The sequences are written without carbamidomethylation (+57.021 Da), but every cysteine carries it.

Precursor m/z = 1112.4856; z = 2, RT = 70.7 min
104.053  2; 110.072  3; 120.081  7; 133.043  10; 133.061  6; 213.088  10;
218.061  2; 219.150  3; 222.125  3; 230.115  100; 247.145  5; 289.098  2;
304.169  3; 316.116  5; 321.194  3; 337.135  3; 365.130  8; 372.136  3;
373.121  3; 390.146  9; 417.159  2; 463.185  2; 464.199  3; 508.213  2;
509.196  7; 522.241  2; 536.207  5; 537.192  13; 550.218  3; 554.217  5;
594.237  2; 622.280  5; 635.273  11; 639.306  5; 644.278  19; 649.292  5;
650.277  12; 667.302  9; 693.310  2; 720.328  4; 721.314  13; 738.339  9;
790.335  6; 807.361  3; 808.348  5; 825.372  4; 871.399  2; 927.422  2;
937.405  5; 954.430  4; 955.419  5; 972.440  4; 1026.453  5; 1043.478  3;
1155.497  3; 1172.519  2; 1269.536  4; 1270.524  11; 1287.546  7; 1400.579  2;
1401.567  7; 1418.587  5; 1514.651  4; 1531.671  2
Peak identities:
  133.06 y1
  230.12 y2
  390.15 y3
  594.24 y5
  693.31 y6
  289.10 b2
  417.16 b3
  554.22 b4
  667.30 b5
  738.34 b6
  825.37 b7
  972.44 b8
  1043.48 b9
  522.24 b9 2+
  1172.52 b10
  1287.55 b11
  644.28 b11 2+
  1418.59 b12
  1531.67 b13
  213.09 y2-NH3
  372.14 y3-H2O
  373.12 y3-NH3
  536.21 b4-H2O
  537.19 b4-NH3
  649.29 b5-H2O
  650.28 b5-NH3
  720.33 b6-H2O
  721.31 b6-NH3
  807.36 b7-H2O
  808.35 b7-NH3
  954.43 b8-H2O
  955.42 b8-NH3
  1026.45 b9-NH3
  1155.50 b10-NH3
  1269.54 b11-H2O
  1270.52 b11-NH3
  635.27 b11-H2O 2+
  1400.58 b12-H2O
  1401.57 b12-NH3
  1514.65 b13-NH3
  639.31 a5
  218.06 int. GC
  219.15 int. VF-CO
  247.15 int. VF
  304.17 int. VFG
  316.12 int. AED
  365.13 int. FGC
  463.19 int. FAED
  464.20 int. VFGC
  104.05 immonium M
  110.07 immonium H
  120.08 immonium F
  133.04 immonium C(cam)
Peptide call: QCQHLASFAEDMIVFGCPN - 0.99
Molecular formula: C95H142N26O30S3
Mass error: +0.9 ppm
Intensity explained: 90%
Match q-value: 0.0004
Protein match: Complement C3 (C3, A0A6J2C6Z1)
Residues: 1643-1661
Organism: Zalophus californianus
Neutral mass: 2222.957 Da
Order not fixed by the main ion series: Q1-C2, F15-G16

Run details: The sample derives from Zalophus californianus. Re-analysis of undepleted plasma from California sea lions with or without chronic domoic acid toxicosis, to find candidate protein markers of the disease. 31 plasma samples (14 with toxicosis, 17 without) were analysed in randomized order by label-free shotgun proteomics, with a pooled sample as technical replicate. The sample: material: plasma, undepleted. Digest: trypsin. For these measurements the instrument was Orbitrap Fusion Lumos.